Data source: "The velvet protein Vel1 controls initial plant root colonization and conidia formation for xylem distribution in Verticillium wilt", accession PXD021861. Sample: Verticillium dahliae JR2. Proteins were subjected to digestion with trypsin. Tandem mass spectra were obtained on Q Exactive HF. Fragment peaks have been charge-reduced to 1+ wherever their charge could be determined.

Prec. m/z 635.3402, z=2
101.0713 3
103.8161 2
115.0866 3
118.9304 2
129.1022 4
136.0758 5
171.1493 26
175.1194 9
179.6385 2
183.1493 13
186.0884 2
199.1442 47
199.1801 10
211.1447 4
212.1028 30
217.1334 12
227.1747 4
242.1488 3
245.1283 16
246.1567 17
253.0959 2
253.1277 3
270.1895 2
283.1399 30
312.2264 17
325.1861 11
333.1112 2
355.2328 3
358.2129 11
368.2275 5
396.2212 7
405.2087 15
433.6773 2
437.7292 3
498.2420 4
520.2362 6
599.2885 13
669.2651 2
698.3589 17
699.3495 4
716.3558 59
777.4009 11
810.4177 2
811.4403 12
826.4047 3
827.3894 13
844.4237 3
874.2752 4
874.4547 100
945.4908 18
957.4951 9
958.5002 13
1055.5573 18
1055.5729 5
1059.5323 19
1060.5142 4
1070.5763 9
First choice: LPNAPGNFNAVR
Assignment confidence: 90%
Runners-up: none close
Molecular formula: C56H88N18O16
Monoisotopic mass: 1268.6626 Da
Bond coverage: 5 of 11
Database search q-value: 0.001
Residues whose order the peaks leave open: L1-P2, G6-V11
Fragment assignments: 175.1194 -> y1+ | 183.1493 -> a2+ | 211.1447 -> b2+ | 283.1399 -> int. PNA | 325.1861 -> b3+ | 368.2275 -> a4+ | 396.2212 -> b4+ | 437.7292 -> y8++ | 777.4009 -> y7+ | 874.4547 -> y8+ | 945.4908 -> y9+ | 1059.5323 -> y10+